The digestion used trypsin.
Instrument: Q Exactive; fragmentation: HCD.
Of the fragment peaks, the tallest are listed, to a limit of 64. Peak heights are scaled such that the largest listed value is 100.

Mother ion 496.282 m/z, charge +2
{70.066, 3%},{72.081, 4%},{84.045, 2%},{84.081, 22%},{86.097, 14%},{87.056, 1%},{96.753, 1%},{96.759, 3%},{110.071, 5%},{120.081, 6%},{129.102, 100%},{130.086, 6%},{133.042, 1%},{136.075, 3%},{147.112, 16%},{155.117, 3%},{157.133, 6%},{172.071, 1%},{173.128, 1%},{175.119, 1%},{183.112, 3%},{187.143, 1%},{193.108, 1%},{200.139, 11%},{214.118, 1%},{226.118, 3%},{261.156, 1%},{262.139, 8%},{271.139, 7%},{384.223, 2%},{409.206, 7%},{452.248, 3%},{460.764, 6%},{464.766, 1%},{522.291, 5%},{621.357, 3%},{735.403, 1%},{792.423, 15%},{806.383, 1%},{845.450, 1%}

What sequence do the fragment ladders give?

The neutral mass of the precursor (m/z 496.282, 2+) is 990.549 Da.

The y series is read from the C-terminus and starts from water plus a proton (19.018):
y1 147.112: +128.094 = K
y2 262.139: +115.027 = D
y3 409.206: +147.067 = F
y4 522.291: +113.085 = L/I
y5 621.357: +99.066 = V
y6 735.403: +114.046 = N
y7 792.423: +57.020 = G
Intact peptide (MH+) less the final y ion: 199.13 = tentatively A + K, order unknown

b series, read from the N-terminus, beginning at a proton (1.007):
b2 200.139: +199.132 = tentatively A + K, order unknown
b 845.450: +645.311 = a stretch that the mass alone does not identify
Spacing between the final b ion and MH+ minus water: 128.10 = K

Result: <199.132>GNVLFDK, incomplete where a mass is shown. Any L could be I.

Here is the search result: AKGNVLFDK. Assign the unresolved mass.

199.132: AK, 199.132 by calculation
Calculated mass 990.550 Da; observed 990.549 Da.

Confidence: 99%
Peaks accounted for:
  72.081 imm. V
  84.081 imm. K-NH3
  86.097 imm. L/I
  87.056 imm. N
  120.081 imm. F
  129.102 y1-H2O
  130.086 y1-NH3
  147.112 y1
  183.112 b2-NH3
  200.139 b2
  262.139 y2
  271.139 GNV internal
  384.223 GNVL internal
  409.206 y3
  452.248 y8-NH3++
  460.764 y8++
  522.291 y4
  621.357 y5
  735.403 y6
  792.423 y7
  845.450 b8